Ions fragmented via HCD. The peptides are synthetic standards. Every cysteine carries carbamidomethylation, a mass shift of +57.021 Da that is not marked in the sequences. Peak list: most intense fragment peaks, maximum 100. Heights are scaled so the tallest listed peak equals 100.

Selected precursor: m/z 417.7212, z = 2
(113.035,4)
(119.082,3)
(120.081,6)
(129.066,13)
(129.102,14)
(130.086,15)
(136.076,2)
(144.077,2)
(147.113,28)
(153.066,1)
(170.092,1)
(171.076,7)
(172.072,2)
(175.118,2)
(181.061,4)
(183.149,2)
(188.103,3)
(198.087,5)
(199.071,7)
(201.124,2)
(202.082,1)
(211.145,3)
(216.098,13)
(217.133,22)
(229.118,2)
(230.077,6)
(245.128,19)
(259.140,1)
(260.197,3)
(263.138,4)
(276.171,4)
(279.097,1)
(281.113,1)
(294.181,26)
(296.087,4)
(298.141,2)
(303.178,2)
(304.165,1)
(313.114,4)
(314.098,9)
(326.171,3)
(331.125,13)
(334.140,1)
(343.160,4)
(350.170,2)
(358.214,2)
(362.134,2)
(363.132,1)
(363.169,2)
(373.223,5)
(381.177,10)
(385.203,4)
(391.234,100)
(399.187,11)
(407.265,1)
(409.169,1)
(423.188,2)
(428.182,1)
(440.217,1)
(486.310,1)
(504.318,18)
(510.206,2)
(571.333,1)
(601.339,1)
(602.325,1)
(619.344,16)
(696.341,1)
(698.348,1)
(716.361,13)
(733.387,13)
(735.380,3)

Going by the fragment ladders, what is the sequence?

The 2+ precursor at m/z 417.7212 corresponds to a neutral mass of 833.428 Da.

With water plus a proton (19.018) as the starting point, the y ladder from the C-terminus reads:
y1 147.113: +128.095 = K
y2 294.181: +147.068 = F
y3 391.234: +97.053 = P
y4 504.318: +113.084 = L/I
y5 619.344: +115.026 = D
y6 733.387: +114.043 = N
The gap from the last y ion to the whole peptide (MH+) is 101.05, which corresponds to T

b-ion ladder, read starting at the N-terminus, from a single proton (1.007):
b2 216.098: +215.091 = tentatively N + T, or Q + S, order unknown
b3 331.125: +115.027 = D

The matching sequence is TNDLPFK, which has a calculated mass of 833.428 Da. The steps do not tell L from I, so the letters chosen there are not shown by the ladders.

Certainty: almost certain
Marked peaks: 147.113 is y1 +K | 294.181 is y2 +F | 391.234 is y3 +P | 504.318 is y4 +L | 619.344 is y5 +D | 733.387 is y6 +N | 216.098 is b2 +TN | 331.125 is b3 +D | 129.102 is y1-H2O | 130.086 is y1-NH3 | 276.171 is y2-H2O | 373.223 is y3-H2O | 486.310 is y4-H2O | 601.339 is y5-H2O | 716.361 is y6-NH3 | 198.087 is b2-H2O | 199.071 is b2-NH3 | 313.114 is b3-H2O | 314.098 is b3-NH3 | 188.103 is a2 | 183.149 is LP-CO internal | 201.124 is DL-CO internal | 202.082 is ND-CO internal | 211.145 is LP internal | 217.133 is PF-CO internal | 229.118 is DL internal | 230.077 is ND internal | 245.128 is PF internal | 326.171 is DLP internal | 343.160 is NDL internal | 358.214 is LPF internal | 440.217 is NDLP internal | 120.081 is imm F